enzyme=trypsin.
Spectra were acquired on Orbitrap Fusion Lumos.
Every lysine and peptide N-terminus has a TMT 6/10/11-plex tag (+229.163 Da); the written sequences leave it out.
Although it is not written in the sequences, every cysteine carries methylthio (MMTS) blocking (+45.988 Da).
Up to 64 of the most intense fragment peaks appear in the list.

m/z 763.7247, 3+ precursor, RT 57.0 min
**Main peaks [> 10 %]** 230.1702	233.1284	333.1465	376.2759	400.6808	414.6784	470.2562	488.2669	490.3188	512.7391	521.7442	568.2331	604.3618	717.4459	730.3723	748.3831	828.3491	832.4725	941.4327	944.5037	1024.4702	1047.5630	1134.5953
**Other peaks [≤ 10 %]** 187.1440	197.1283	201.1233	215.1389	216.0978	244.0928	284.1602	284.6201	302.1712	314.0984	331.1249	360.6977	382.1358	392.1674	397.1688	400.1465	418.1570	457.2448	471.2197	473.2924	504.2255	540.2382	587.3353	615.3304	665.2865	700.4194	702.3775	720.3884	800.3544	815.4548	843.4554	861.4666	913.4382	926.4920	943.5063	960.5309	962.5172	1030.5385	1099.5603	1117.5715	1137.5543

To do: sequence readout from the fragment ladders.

Precursor m/z 763.7247 at 3+ works out to 2288.152 Da neutral mass.

Reading from the C-terminal end, the y series starts at water plus a proton (19.018):
y1 376.2759: +357.2581 = K(+229.16)
y2 490.3188: +114.0429 = N
y3 604.3618: +114.0430 = N
y4 717.4459: +113.0841 = L/I
y5 832.4725: +115.0266 = D
y6 960.5309: +128.0584 = Q
y7 1047.5630: +87.0321 = S
y8 1134.5953: +87.0323 = S
Step from the last y ion to MH+: 1154.56 = a gap, left open

b-ion ladder, read starting at the N-terminus, from a single proton (1.007):
b1 397.1688: +396.1615 = S(+79.97) with the terminal +229.16
b3 568.2331: +171.0643 = a gap (could be G + N, in either order)
b4 665.2865: +97.0534 = P
b5 828.3491: +163.0626 = Y
b6 941.4327: +113.0836 = L/I

Given the precursor mass, the b ion at 941.4327 and the y ion at 1134.5953 break bonds that are 214.14 apart: a gap (could be L/I + T, in either order)

The steps fix S[+79.9663]<171.0643>PYL<214.14>SSQDLNNK, where a mass stands for residues that they leave open. L stands for leucine or isoleucine, which have the same mass.

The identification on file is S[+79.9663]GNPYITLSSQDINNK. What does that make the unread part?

The gap of 171.0643 is GN, calculated 171.064.
The gap of 214.14 is TL, calculated 214.132.
Calculated mass 2288.146 Da; observed 2288.152 Da.

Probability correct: 0.99
Fragment matches: int IT-CO 187.1440, int IT-H2O 197.1283, int LS 201.1233, int IT 215.1389, int SQ 216.0978, intact tag 230.1702, int QD 244.0928, int TLS-H2O 284.1602, int TLS 302.1712, int SQD 331.1249, y1 376.2759, b1 397.1688, int SSQD 418.1570, b3-H3PO4 470.2562, int QDIN 471.2197, y2-NH3 473.2924, y2 490.3188, a3 540.2382, b3 568.2331, y3-NH3 587.3353, y3 604.3618, b4 665.2865, y4-NH3 700.4194, y4 717.4459, b5-H3PO4 730.3723, a5 800.3544, b5 828.3491, y5 832.4725, b6-H3PO4 843.4554, y13(2+) 861.4666, a6 913.4382, b6 941.4327, y6-NH3 943.5063, b7-H3PO4 944.5037, y6 960.5309, b7-H2O 1024.4702, y7-NH3 1030.5385, y7 1047.5630, y8-NH3 1117.5715, y8 1134.5953, b8-H2O 1137.5543